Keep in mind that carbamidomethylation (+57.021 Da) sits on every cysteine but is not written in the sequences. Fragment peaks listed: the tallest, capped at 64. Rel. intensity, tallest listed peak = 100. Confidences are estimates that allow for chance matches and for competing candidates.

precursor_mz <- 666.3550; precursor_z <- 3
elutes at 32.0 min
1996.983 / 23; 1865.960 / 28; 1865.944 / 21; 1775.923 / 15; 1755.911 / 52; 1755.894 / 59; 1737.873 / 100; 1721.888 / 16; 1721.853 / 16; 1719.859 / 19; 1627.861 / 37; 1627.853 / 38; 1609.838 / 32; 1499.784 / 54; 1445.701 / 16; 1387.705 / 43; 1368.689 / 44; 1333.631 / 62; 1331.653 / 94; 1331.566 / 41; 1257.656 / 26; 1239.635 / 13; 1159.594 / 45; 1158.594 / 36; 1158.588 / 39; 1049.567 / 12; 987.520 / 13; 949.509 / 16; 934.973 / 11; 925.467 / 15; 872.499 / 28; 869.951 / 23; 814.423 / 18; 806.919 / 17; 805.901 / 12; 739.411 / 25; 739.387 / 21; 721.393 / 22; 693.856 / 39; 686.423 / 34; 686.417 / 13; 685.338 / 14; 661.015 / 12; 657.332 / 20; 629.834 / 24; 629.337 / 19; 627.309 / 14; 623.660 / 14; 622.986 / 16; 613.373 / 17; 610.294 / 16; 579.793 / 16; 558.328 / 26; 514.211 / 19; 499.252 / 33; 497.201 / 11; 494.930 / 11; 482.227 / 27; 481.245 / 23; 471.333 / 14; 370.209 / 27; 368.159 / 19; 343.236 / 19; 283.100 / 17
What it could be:
1) LQQQ(deam)IQVGNDWTNKPVK (0.50)
2) LQQQIQ(deam)VGNDWTNKPVK (0.35)
3) IQQQIQ(deam)VGNDWTNKPVK (0.05)
Fragment ions for the leading candidate: y3 at 343.236; b3 at 370.209; y4 at 471.333; b4-H2O at 481.245; b4-NH3 at 482.227; b4 at 499.252; y10²⁺ at 579.793; y11²⁺ at 629.337; y11²⁺+i at 629.834; y6 at 686.417; y14-NH3²⁺ at 805.901; y14²⁺ at 814.423; y15-NH3²⁺ at 869.951; y7 at 872.499; y8 at 987.520; y10 at 1158.588; y10+i at 1159.594; y11-H2O at 1239.635; y11 at 1257.656; y12-NH3 at 1368.689; y14-H2O at 1609.838; y14 at 1627.853; y15-H2O at 1737.873; y15 at 1755.911; y16-H2O at 1865.944

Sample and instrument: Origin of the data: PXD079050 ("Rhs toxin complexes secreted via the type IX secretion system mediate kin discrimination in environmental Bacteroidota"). Origin (species): Chryseobacterium nematophagum. Recorded for this sample: material: culture supernatant (secreted proteins); genotype: wild type; time: overnight culture; extract: TCA precipitation. Peptides were generated by digestion with trypsin. Recorded on timsTOF HT.